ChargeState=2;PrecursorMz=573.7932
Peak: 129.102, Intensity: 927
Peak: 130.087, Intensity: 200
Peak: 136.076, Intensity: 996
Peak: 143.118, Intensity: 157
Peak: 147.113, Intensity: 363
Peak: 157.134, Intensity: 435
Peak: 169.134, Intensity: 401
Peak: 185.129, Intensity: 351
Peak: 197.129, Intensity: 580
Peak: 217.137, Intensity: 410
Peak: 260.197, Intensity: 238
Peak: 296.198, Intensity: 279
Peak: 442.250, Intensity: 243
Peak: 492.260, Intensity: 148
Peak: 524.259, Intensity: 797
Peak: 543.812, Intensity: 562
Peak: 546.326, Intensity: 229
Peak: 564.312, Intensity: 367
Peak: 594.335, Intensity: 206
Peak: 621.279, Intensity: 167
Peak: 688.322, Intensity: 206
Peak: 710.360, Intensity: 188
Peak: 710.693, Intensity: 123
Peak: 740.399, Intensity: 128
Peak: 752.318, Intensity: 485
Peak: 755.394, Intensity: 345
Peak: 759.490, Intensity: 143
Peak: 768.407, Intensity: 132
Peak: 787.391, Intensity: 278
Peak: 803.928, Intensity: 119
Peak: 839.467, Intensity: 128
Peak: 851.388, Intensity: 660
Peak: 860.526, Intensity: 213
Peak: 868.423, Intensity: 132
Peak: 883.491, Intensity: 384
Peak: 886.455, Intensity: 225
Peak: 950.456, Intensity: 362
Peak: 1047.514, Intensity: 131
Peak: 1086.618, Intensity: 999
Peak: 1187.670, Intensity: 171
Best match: VPVVMM[+15.9949]NANR (prob. 0.98)
Modified residues: oxidation on M6; Formula: C47H83N15O14S2; Calculated mass: 1145.5685 Da; Error: +2.9 ppm; Matched intensity: 35%; Backbone bonds with an ion: 6 of 9; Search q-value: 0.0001; Source protein: Pyruvate synthase subunit PorA (porA, Q6LX47); Location: 100-109; Taxon: Methanococcus maripaludis; Neutral mass: 1145.572 Da
Peak assignments: 524.259 y9++, 851.388 y7+, 197.129 b2+, 752.318 y6+, 169.134 a2+, 950.456 y8+, 296.198 b3+, 787.391 b7+, 886.455 y8-CH4SO+, 688.322 y6-CH4SO+, 621.279 y5+, 492.260 y9-CH4SO++, 1047.514 y9+

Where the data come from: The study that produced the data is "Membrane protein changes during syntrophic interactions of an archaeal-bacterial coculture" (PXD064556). Species listed for the study: Nitratidesulfovibrio vulgaris str. Hildenborough and Methanococcus maripaludis S2. Sample conditions: treatment: monoculture; material: whole cells; medium: CCMA medium, anaerobic, 37 °C; time: stationary phase. The protease used was trypsin. How were the spectra acquired? On Orbitrap Exploris 480, using HCD.